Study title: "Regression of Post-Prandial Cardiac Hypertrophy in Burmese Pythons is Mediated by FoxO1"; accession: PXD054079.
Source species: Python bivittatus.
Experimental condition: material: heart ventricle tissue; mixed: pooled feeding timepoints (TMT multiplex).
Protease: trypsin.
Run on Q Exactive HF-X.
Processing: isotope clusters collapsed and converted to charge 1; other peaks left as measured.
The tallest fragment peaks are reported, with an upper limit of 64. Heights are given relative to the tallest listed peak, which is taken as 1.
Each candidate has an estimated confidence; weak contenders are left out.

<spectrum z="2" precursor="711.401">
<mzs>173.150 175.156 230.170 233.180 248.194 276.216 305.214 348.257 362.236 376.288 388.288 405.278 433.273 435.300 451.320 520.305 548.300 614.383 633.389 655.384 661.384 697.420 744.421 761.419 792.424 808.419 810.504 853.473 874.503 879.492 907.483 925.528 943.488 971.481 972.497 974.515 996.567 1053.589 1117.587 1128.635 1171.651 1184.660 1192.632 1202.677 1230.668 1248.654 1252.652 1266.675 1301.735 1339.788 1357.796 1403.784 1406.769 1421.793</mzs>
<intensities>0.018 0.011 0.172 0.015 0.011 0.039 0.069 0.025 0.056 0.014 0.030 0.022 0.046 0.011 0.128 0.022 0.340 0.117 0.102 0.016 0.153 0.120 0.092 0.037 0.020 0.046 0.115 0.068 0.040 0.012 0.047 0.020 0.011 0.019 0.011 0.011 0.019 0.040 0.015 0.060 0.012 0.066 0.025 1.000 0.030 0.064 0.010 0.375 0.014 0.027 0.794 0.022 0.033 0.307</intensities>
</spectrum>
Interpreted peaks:
451.320: y1
614.383: y2
761.419: y3
874.503: y4
362.236: b1
433.273: b2
548.300: b3
661.384: b4
808.419: b5
971.481: b6
697.420: y3-CH4SO
810.504: y4-CH4SO
925.528: y5-CH4SO
972.497: y5-NH3
996.567: y6-CH4SO
744.421: b5-CH4SO
907.483: b6-CH4SO
405.278: a2
520.305: a3
633.389: a4
943.488: a6
1421.793: precursor
305.214: tag ion
Best candidate: [TMTpro]-GADIM[Oxidation]YK[TMTpro] 0.99
Formula: C51[13C]14H106N10[15N]4O18S | Theoretical neutral mass: 1420.7881 Da | Matched intensity: 39% | Backbone bonds with an ion: 6 of 6 | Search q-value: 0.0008 | Protein's organism: Python bivittatus